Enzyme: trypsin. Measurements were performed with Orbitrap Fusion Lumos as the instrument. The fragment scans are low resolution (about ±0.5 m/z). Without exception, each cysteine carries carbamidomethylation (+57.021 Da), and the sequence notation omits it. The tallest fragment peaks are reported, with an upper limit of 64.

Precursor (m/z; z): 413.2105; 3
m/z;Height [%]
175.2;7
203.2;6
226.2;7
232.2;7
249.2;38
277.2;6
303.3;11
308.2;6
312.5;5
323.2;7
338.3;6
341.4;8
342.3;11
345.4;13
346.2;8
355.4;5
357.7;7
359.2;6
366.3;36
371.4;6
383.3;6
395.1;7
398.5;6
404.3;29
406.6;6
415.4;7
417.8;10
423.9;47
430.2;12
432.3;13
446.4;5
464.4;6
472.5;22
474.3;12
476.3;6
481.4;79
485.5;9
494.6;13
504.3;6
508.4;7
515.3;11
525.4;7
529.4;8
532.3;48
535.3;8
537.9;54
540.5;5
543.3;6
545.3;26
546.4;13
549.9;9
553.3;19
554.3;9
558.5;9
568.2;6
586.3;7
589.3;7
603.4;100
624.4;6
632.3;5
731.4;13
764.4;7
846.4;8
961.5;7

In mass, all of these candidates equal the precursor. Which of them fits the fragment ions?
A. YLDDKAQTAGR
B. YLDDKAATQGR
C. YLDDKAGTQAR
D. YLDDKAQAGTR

Answer: A
Number of matched b and y ions: 15 for A, 12 for B, 12 for C and 13 for D.

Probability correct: 99%
Fragment matches:
175.2,y1
232.2,y2
249.2,a2
277.2,b2
303.3,y3
366.3,y7^2
404.3,y4
417.8,b7^2
423.9,y8^2
481.4,y9^2
515.3,y5-NH3
532.3,y5 or b10^2
537.9,y10^2
603.4,y6
731.4,y7
846.4,y8
961.5,y9